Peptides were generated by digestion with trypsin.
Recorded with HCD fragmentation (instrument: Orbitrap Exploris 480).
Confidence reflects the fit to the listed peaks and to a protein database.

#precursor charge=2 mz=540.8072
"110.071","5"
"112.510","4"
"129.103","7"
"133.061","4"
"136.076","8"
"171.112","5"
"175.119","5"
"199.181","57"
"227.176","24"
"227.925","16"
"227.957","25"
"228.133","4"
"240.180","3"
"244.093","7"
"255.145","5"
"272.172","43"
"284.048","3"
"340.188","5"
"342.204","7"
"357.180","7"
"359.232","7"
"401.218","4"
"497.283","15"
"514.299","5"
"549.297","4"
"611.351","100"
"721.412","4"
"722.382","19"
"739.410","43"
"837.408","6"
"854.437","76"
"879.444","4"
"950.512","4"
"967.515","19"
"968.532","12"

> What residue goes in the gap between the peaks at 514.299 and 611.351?
A gap of 97.052 fits proline (P), residue mass 97.053.

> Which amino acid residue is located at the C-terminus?
That is arginine (R).

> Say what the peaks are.
175.119 (y1), 199.181 (a2), 227.176 (b2), 244.093 (int. DQ), 255.145 (y2-NH3), 272.172 (y2), 340.188 (int. PLE), 342.204 (b3), 357.180 (int. LDQ), 401.218 (y3), 514.299 (y4), 611.351 (y5), 722.382 (y6-NH3), 739.410 (y6), 837.408 (y7-NH3), 854.437 (y7), 967.515 (y8)

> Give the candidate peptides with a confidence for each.
ILDQPLEPR
Chance of being right: 99%